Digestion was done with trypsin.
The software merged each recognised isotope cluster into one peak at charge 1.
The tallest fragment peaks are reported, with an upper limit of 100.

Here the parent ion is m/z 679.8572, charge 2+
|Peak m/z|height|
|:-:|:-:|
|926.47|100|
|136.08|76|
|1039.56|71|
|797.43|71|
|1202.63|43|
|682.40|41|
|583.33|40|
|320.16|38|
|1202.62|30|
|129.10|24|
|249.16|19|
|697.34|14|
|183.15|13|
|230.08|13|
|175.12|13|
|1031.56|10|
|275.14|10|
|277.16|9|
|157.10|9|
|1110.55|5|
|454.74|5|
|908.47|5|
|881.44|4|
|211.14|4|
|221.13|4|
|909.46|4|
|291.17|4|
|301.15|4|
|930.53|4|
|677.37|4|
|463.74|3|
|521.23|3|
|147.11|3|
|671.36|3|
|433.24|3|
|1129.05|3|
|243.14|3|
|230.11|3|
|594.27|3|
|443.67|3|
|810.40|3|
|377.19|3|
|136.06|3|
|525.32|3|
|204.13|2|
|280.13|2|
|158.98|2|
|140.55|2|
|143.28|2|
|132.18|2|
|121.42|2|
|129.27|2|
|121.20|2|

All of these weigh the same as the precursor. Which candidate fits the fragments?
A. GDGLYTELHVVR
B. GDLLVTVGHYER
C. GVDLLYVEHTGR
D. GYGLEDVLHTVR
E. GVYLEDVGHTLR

The answer is E, GVYLEDVGHTLR.

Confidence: almost certain
Fragment assignments: 175.12 y1, 583.33 y5, 682.40 y6, 797.43 y7, 926.47 y8, 463.74 y8(2+), 1039.56 y9, 1202.62 y10, 157.10 b2, 320.16 b3, 433.24 b4, 454.74 y8-H2O(2+), 129.10 a2, 243.14 int. LE, 249.16 int. YL-CO, 277.16 int. YL, 521.23 int. YLED, 136.08 imm(Y)